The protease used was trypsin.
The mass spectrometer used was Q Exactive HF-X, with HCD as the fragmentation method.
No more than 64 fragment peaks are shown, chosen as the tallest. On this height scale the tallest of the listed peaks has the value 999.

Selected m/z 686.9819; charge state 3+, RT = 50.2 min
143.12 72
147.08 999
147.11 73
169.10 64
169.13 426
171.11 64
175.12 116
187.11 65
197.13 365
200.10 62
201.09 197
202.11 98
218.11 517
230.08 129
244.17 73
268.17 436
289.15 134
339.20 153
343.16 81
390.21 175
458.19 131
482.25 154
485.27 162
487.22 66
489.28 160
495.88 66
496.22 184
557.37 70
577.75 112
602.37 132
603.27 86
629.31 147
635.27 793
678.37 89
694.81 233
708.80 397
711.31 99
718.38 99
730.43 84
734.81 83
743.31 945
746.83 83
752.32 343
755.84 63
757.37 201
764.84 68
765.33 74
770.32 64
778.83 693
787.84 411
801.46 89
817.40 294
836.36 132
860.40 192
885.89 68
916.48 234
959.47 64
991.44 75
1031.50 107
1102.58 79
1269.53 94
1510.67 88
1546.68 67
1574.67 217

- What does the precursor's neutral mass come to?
  2057.924 Da, i.e. (m/z − 1.00728) × 3.

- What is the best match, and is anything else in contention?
  RTSHFQSM(ox)YDFSAPVAAQ 0.99

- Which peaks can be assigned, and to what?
  * 143.12 = VA-CO internal
* 147.08 = y1
* 169.10 = AP internal
* 169.13 = PV-CO internal
* 171.11 = VA internal
* 197.13 = PV internal
* 200.10 = y2-H2O
* 201.09 = y2-NH3
* 218.11 = y2
* 268.17 = APV internal
* 289.15 = y3
* 339.20 = APVA internal
* 482.25 = b4
* 485.27 = y5
* 487.22 = b8-H2O(2+)
* 496.22 = b8(2+)
* 577.75 = b9(2+)
* 629.31 = b5
* 635.27 = b10(2+)
* 708.80 = b11(2+)
* 743.31 = b12-H2O(2+)
* 752.32 = b12(2+)
* 757.37 = b6
* 778.83 = b13-H2O(2+)
* 787.84 = b13(2+)
* 836.36 = b14(2+)
* 885.89 = b15(2+)
* 991.44 = b8
* 1269.53 = b10
* 1510.67 = b13-CH4SO
* 1546.68 = a13
* 1574.67 = b13

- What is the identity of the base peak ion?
  The peak at m/z 147.08 belongs to y1, i.e. the last residue (Q), charge 1+.

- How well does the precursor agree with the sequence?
  Calculated m/z 686.9828 implies an error of -1.3 ppm.

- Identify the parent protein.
  carbonic anhydrase (Esi_0368_0022, D8LLJ1), residues 376 to 393.